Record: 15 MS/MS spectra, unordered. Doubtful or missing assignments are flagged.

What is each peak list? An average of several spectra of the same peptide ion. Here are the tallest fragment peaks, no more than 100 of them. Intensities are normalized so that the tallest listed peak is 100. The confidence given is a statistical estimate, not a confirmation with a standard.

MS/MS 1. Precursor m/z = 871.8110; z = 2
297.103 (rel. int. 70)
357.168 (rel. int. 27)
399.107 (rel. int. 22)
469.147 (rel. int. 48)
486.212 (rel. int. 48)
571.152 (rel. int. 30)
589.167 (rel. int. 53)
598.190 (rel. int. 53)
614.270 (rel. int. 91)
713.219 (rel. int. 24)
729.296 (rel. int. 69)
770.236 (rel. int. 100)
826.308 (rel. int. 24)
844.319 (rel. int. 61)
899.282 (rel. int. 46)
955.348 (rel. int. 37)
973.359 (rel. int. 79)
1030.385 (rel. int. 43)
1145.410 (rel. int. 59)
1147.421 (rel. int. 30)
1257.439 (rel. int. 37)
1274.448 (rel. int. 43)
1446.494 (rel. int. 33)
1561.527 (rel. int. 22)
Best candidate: EVGAEGADDEGDEGDDY (99%)
Formula: C68H95N17O37
Marked peaks: y7 (770.24), b7 (614.27), b10 (973.36), y2 (297.10), b8 (729.30), b9 (844.32), b12 (1145.41), y5 (598.19), y4 (469.15), b5 (486.21), y8 (899.28), b13 (1274.45), b11 (1030.39), b10-H2O (955.35), b15 (1446.49), b4 (357.17), y6 (713.22), b9-H2O (826.31), b16 (1561.53)

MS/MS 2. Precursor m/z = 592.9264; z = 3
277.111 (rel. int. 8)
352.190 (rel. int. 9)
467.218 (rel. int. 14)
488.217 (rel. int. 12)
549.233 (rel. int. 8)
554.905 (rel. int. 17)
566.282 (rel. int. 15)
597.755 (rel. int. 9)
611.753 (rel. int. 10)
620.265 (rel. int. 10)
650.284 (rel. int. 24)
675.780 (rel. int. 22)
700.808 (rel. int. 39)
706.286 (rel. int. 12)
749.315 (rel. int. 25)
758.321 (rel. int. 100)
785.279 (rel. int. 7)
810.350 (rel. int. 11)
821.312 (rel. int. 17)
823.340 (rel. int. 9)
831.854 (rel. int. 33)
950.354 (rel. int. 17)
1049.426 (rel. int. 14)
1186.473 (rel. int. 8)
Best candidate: GGFDTIHVEDSMGHQF (99%)
Formula: C77H109N21O26S
Marked peaks: y13++ (758.32), y12++ (700.81), y14++ (831.85), y13-H2O++ (749.32), y11++ (650.28), y8 (950.35), y14+++ (554.91), y7 (821.31), int DTIH (467.22), y9 (1049.43), y4 (488.22), y6 (706.29), int TIH (352.19), y14-NH3++ (823.34), y10 (1186.47), y2-NH3 (277.11)

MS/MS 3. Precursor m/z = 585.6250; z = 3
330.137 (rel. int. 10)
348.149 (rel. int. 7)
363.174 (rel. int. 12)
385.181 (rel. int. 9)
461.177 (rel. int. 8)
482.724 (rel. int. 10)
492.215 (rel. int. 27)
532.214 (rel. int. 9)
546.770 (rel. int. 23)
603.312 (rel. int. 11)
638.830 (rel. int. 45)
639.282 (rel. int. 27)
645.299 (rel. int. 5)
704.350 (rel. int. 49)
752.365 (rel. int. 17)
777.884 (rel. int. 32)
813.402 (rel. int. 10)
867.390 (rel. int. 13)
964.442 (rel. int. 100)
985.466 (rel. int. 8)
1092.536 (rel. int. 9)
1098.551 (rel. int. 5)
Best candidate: EAFMALKPDLFEGMR (99%)
Formula: C79H123N19O22S2
Marked peaks: y8 (964.44), y12++ (704.35), y11++ (638.83), y13++ (777.88), y4 (492.22), y5 (639.28), y9++ (546.77), y6 (752.37), y7 (867.39), y3 (363.17), y10++ (603.31), y8++ (482.72), b3-H2O (330.14), y14++ (813.40), y9 (1092.54), b5-H2O (532.21), b9-H2O (985.47), b4-H2O (461.18), b3 (348.15), b10-H2O (1098.55), b6-H2O (645.30)

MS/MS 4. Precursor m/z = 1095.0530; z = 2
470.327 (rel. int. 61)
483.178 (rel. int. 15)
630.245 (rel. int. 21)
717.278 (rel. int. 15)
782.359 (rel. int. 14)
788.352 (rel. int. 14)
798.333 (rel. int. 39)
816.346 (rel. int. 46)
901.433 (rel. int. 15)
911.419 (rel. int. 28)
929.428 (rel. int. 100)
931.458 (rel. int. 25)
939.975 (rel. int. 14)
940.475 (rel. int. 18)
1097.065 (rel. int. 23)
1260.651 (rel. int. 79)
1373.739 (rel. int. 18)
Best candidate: FYFGDSVLPC[Carbamidomethyl]FESGIPLLK (90%)
Formula: C105H153N21O28S
Marked peaks: b8 (929.43), y11 (1260.65), y4 (470.33), b7 (816.35), b7-H2O (798.33), b8-H2O (911.42), y17-NH3++ (931.46), b5 (630.25), y17++ 13C (940.48), y12 (1373.74), a8 (901.43), b6 (717.28), int YFGD (483.18), a7 (788.35), y17++ (939.98)

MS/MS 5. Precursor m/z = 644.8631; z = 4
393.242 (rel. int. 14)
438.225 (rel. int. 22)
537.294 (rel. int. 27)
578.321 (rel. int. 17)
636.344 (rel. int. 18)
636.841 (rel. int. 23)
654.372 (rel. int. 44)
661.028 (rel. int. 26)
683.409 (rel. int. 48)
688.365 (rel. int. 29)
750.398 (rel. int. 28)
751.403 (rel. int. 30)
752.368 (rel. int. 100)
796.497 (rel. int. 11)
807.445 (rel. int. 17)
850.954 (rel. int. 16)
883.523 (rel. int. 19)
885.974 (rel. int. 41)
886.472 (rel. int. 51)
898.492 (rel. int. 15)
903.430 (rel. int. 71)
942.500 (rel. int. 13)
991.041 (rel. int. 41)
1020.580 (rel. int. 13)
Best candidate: GGAPLSLPIASIEVGHGHSLPNLALR (90%)
Formula: C115H190N34O33
Marked peaks: y17++ 13C (886.47), y6 (683.41), y19++ (991.04), y17++ (885.97), b16++ (750.40), y19+++ (661.03), y12++ 13C (636.84), y8 (883.52), y12++ (636.34), b7-H2O (578.32), y18++ (942.50), y9 (1020.58), y7 (796.50)

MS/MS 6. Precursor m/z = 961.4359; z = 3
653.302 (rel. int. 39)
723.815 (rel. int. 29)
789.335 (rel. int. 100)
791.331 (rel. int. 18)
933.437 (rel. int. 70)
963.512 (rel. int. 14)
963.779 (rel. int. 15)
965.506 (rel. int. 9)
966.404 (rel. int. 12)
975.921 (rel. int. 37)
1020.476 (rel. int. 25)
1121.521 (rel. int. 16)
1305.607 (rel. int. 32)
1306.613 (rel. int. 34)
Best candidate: GNVVTMGHHSPAEEMPSTSPSSSDALEK (60%)
Marked peaks: b15++ (789.34), b9 (933.44), y13++ (653.30), y25++ (1306.61), y13 (1305.61), b14++ (723.82), b10 (1020.48), y11 (1121.52), b19-H2O++ (966.40)

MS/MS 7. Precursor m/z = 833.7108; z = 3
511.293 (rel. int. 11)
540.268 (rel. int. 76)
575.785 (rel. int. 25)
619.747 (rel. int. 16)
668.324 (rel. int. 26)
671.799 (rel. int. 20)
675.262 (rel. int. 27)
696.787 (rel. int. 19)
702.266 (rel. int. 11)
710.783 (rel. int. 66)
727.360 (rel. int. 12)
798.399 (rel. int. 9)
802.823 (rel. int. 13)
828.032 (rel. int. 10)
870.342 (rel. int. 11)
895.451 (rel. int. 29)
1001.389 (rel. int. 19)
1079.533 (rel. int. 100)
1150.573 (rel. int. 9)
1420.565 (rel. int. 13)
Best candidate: FDHPMGNAMYGQAPSPASEAPAPR (90%)
Formula: C108H159N31O34S2
Marked peaks: y11 (1079.53), y11++ (540.27), b13++ (710.78), y9 (895.45), b12++ (675.26), y14++ (668.32), y12++ (575.79), b9 (1001.39), b13 (1420.57), b15++ (802.82), y7 (727.36), b13-NH3++ (702.27), y5 (511.29), b8 (870.34), p-NH3+++ (828.03), y12 (1150.57), y8 (798.40)

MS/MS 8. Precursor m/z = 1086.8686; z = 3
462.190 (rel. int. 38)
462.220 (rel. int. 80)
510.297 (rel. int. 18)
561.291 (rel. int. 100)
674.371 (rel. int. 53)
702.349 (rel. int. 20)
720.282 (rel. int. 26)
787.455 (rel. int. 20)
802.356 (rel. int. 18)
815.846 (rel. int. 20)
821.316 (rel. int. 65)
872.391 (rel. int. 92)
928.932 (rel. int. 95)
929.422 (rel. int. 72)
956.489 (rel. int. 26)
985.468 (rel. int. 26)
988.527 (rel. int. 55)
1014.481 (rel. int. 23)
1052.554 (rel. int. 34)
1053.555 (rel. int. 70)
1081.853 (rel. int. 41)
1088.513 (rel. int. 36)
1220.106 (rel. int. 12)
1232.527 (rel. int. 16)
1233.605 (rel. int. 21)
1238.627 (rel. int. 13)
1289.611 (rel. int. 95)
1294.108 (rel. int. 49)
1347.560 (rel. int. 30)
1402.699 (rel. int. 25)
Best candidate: GFEAGGSNTPSNIDPWLIIGDESNIIVATDR (90%)
Formula: C142H220N38O50
Marked peaks: y5 (561.29), y12 (1289.61), y4 (462.22), y9 (988.53), y6 (674.37), b5 (462.19), b14 (1347.56), y17++ (956.49), b8 (720.28), y13 (1402.70), y7 (787.46), int PWLI (510.30), b13 (1232.53)

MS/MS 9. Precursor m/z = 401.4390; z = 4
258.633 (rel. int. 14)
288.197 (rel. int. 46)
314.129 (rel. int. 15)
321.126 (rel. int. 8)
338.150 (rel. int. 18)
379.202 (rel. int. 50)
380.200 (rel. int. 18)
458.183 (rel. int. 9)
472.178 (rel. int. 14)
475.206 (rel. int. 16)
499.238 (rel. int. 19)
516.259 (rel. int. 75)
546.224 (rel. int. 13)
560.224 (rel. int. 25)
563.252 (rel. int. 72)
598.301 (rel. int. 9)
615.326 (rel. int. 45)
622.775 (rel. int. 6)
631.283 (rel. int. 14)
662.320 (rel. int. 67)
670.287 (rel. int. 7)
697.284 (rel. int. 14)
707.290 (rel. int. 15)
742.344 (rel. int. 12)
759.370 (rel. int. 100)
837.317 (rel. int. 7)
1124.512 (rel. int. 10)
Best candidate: FGHHGGNHPVC[Carbamidomethyl]DLR (99%)
Formula: C68H99N25O19S
Marked peaks: y6 (759.37), y4 (563.25), y5 (662.32), y2 (288.20), b7 (707.29), y11++ (631.28), int PVC[Carbamidomethyl]D (472.18), y4-NH3 (546.22), y6-NH3 (742.34), y10 (1124.51), y11-NH3++ (622.78)

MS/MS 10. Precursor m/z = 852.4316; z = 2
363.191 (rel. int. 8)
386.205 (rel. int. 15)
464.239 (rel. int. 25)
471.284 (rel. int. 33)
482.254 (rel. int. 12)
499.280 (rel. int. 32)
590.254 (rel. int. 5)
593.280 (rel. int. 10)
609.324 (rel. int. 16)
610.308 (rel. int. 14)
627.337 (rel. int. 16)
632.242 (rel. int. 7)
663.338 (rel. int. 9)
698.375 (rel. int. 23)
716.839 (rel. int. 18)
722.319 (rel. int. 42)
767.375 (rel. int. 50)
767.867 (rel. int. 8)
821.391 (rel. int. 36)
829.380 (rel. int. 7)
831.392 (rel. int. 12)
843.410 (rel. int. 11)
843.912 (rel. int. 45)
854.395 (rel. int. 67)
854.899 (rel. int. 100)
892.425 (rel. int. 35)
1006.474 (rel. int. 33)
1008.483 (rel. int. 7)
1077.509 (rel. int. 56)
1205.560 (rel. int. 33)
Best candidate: GLTNIQANAVEETSTR (99%)
Formula: C69H118N22O28
Marked peaks: y10 (1077.51), y14++ (767.38), p-NH3++ (843.91), y6 (722.32), y7 (821.39), y8 (892.43), y9 (1006.47), a5 (471.28), y11 (1205.56), b5 (499.28), y4 (464.24), b7 (698.38), y13++ (716.84), b6 (627.34), b6-H2O (609.32), b4 (386.21), b6-NH3 (610.31), b5-NH3 (482.25), p-H2O++ (843.41), y5 (593.28), y3 (363.19), y14++ 13C (767.87)

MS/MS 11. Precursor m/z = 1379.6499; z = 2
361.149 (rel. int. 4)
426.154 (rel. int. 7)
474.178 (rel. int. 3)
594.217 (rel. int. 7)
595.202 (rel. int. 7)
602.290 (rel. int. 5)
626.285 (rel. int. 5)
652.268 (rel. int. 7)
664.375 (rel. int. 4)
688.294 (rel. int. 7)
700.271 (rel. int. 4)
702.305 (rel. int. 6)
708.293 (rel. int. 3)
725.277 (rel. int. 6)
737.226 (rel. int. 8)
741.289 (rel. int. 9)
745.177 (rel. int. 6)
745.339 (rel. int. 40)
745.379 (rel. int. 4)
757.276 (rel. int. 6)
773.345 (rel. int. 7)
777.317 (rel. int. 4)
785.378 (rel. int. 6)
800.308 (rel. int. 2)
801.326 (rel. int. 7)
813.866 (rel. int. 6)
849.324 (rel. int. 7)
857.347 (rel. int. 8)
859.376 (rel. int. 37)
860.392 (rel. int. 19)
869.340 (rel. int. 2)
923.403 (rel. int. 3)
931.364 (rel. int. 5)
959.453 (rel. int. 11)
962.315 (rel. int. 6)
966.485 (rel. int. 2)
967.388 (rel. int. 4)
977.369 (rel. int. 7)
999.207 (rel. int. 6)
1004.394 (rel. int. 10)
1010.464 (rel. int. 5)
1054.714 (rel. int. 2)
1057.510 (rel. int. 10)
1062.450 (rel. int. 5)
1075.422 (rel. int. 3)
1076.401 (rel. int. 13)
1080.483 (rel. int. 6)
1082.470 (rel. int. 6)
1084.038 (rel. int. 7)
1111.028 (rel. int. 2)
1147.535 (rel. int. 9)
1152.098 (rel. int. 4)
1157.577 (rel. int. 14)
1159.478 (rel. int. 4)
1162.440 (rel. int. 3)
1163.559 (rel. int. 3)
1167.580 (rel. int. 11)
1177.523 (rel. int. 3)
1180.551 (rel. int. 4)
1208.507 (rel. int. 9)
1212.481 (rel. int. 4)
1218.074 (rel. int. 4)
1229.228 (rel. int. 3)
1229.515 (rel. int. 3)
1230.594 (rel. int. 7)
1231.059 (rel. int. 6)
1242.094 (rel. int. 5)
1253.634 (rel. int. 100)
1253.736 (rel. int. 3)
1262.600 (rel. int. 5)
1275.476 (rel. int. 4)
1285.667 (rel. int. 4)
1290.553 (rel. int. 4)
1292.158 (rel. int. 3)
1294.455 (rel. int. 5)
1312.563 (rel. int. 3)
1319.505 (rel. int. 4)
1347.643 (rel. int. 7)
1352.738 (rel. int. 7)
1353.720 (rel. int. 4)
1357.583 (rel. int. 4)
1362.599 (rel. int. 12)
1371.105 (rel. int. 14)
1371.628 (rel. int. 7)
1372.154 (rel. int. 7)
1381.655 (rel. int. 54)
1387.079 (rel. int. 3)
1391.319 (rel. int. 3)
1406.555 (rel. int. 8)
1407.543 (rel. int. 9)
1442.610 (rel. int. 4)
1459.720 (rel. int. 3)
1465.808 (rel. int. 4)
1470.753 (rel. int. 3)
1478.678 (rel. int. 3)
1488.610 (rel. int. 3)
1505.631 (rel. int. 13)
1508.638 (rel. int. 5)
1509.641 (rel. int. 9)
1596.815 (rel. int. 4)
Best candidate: DYFLC[Carbamidomethyl]TGM[Oxidation]ASMLVPVVVNPGEEWK (99%)
Formula: C124H188N28O37S3
Marked peaks: y11 (1253.63), y6 (745.34), y7 (859.38), y7 13C (860.39), p-NH3++ (1371.11), b13 (1505.63), b8 (1004.39), y9 (1057.51), b12 13C (1407.54), b7 (857.35), b12 (1406.56), p-CH4SO++ (1347.64), b3 (426.15), p-NH3++ 13C (1371.63), y12 (1352.74), y14 (1596.82), b11-H2O (1275.48), y13 (1465.81), y12 13C (1353.72), b10 (1162.44), b9 (1075.42), b6 (800.31)

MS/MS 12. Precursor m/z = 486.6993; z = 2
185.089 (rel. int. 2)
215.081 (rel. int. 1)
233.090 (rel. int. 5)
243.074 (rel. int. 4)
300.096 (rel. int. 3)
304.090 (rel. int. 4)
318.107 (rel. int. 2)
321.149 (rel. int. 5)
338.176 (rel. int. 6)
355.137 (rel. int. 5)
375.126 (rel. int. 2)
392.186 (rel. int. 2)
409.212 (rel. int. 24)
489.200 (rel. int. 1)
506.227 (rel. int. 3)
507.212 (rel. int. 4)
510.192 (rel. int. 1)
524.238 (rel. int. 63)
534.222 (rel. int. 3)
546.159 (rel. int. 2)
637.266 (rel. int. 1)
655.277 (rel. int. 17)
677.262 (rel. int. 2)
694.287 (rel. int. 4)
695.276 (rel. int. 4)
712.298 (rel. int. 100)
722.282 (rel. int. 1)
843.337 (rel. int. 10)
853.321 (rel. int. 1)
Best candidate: EMGMDAYR (99%)
Formula: C39H61N11O14S2
Marked peaks: y6 (712.30), y4 (524.24), y3 (409.21), y5 (655.28), y7 (843.34), y2 (338.18), a2 (233.09), y2-NH3 (321.15), y4-NH3 (507.21), y6-H2O (694.29), y6-NH3 (695.28), b2-H2O (243.07), int GMD (304.09), b3-H2O (300.10), y4-H2O (506.23), int GMDA (375.13), b5-H2O (546.16), y3-NH3 (392.19), b3 (318.11), y5-H2O (637.27)

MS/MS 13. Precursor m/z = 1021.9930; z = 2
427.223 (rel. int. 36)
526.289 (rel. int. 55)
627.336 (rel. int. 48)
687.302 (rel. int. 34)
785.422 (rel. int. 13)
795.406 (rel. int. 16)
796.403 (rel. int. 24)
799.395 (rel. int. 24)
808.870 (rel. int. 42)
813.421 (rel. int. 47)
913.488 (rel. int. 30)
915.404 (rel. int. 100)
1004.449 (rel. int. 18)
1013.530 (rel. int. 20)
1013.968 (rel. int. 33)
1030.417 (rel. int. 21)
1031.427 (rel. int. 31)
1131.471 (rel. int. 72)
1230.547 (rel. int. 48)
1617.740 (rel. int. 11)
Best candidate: GAGQIVTWVTDPMHGNTMK (90%)
Formula: C88H139N25O27S2
Marked peaks: y8 (915.40), y10 (1131.47), b6 (526.29), b7 (627.34), y11 (1230.55), b8 (813.42), y14++ (808.87), b5 (427.22), y6 (687.30), y9 (1030.42), b10 (1013.53), b8-H2O (795.41), a8 (785.42)

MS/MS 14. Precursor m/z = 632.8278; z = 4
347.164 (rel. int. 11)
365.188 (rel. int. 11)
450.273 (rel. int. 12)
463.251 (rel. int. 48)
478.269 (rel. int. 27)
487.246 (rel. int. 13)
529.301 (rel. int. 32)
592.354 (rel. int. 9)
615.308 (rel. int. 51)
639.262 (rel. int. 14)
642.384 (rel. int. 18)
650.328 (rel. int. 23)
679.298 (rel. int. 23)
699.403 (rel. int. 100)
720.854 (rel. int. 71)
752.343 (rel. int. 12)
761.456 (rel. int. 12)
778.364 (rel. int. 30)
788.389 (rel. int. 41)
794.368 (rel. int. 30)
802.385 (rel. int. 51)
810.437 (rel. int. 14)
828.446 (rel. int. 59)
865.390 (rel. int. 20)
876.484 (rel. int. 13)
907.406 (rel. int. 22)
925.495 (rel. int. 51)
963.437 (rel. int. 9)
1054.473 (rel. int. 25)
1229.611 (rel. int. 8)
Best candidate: GLGHLLGIDTHDPGGYPEGLERPK (90%)
Formula: C112H174N32O35
Marked peaks: y6 (699.40), b15++ (720.85), y7 (828.45), y8 (925.50), b16++ (802.39), b12++ (615.31), y8++ (463.25), y4 (529.30), b5 (478.27), y12++ (650.33), y5 (642.38), y7-H2O (810.44), b9 (876.48), a5 (450.27), b8 (761.46), b4 (365.19), b12 (1229.61)

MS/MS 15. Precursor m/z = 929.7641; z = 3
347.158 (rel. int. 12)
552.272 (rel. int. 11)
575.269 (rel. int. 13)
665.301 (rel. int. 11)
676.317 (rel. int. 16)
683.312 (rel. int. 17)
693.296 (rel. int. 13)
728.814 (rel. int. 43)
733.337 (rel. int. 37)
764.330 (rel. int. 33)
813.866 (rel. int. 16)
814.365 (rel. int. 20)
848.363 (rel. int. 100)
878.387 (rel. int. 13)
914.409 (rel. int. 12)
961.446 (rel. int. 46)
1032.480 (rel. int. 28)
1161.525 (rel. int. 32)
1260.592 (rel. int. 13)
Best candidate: FGFVTMSTAEEANAAVEALN[Deamidated]GTEVGDR (90%)
Formula: C118H183N31O45S
Marked peaks: y8 (848.36), y9 (961.45), y7 (733.34), y11 (1161.53), y10 (1032.48), b6 (683.31), y6 (676.32), y12 (1260.59), y5 (575.27), y3 (347.16), y18-H2O++ (914.41), b5 (552.27), b6-H2O (665.30)

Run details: The analysed material came from Zea mays. Spectra were acquired by CID fragmentation.